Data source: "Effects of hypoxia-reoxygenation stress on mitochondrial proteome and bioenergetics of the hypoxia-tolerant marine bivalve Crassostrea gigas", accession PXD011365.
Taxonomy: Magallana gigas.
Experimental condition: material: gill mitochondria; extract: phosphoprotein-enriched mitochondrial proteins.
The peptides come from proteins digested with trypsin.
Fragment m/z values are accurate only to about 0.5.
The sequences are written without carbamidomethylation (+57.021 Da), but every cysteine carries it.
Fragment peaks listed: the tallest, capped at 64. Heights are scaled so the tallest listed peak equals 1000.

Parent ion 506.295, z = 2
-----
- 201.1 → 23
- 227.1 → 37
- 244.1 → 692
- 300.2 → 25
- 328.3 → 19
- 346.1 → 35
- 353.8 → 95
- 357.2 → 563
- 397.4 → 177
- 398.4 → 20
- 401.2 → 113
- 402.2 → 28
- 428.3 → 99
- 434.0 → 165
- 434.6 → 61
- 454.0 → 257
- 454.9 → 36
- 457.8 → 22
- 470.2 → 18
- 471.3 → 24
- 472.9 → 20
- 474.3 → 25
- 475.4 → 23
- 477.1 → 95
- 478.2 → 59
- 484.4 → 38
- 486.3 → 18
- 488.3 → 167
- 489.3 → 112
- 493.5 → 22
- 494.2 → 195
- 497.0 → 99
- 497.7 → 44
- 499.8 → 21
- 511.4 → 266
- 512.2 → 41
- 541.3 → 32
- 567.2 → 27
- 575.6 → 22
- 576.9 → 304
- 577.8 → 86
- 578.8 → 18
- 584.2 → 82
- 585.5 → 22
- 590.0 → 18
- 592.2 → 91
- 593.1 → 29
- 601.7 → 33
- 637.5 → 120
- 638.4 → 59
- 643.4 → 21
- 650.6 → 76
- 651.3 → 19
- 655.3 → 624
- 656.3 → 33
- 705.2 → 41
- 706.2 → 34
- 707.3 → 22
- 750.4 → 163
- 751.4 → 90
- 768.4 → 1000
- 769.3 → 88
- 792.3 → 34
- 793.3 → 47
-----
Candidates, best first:
1) QQTLLALPQ (prob. 0.95)
PTMs: none | Formula: C45H78N12O14 | Intensity explained: 50% | Backbone bonds with an ion: 4 of 8 | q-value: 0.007 | Observed mass: 1010.575 Da
Assigned peaks: 227.1: y_2-NH3, 244.1: y_2, 357.2: y_3, 428.3: y_4, 471.3: b_4, 541.3: y_5, 567.2: b_5-NH3, 584.2: b_5, 655.3: b_6, 656.3: b_6 13C, 750.4: b_7-H2O, 768.4: b_7, 769.3: b_7 13C